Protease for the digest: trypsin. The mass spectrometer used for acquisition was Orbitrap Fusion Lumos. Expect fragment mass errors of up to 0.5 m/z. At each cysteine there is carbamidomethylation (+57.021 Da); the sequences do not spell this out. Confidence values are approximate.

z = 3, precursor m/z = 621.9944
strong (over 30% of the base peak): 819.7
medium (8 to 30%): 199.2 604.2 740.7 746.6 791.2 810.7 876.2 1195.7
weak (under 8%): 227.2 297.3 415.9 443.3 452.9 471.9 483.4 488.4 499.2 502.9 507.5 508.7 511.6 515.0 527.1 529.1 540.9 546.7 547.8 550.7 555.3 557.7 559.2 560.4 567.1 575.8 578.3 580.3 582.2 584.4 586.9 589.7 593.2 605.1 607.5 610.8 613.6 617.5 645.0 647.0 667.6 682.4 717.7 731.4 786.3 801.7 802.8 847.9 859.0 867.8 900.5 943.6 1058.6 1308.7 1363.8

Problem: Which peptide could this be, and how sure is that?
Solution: LLGTGQSQLRDDHPAKQ
Confidence: high, 99%
Other possibilities: -

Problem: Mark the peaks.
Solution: y4 at 443.3, y5 at 580.3, y10++ at 604.2, y13++ at 740.7, y14++ at 791.2, y15++ at 819.7, y16++ at 876.2, b2 at 227.2, a2 at 199.2, y15-H2O++ or y7 at 810.7

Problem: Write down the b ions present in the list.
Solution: b2.